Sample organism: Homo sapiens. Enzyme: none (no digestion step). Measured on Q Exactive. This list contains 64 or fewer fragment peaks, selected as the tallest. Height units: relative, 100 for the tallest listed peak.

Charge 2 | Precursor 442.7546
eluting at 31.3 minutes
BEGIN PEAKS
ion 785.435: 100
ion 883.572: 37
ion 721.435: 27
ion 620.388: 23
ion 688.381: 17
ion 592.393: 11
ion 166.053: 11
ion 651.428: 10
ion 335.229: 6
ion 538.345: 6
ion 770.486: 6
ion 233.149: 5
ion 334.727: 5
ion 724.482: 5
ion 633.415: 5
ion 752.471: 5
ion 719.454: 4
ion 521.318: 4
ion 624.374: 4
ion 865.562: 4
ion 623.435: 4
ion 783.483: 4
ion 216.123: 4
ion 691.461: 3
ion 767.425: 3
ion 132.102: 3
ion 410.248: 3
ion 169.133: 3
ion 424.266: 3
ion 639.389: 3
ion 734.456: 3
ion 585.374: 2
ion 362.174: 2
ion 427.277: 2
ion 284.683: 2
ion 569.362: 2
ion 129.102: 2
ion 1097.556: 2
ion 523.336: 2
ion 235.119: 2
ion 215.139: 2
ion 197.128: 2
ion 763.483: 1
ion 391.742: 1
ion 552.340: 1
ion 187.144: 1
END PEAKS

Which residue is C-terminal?
Methionine [M].

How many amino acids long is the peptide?
It contains 8 residues.

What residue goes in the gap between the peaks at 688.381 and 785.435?
It works out to 97.054, which fits proline (P) (residue mass 97.053).

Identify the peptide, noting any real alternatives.
#1 VPGRLPVM(+15.99) - secure

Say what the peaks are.
y1: 166.05
a2: 169.13
b2: 197.13
y3: 362.17
b4: 410.25
int PGRL: 424.27
int PGRLP: 521.32
b5: 523.34
a6: 592.39
b6: 620.39
y6: 688.38
a7: 691.46
b7: 719.45
y7-CH4SO: 721.44
y7: 785.44

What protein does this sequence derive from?
Glutathione reductase, mitochondrial (GSR, P00390), residues 313 to 320.

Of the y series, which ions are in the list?
y1, y3, y6 and y7.

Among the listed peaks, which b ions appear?
b2, b4, b5, b6 and b7.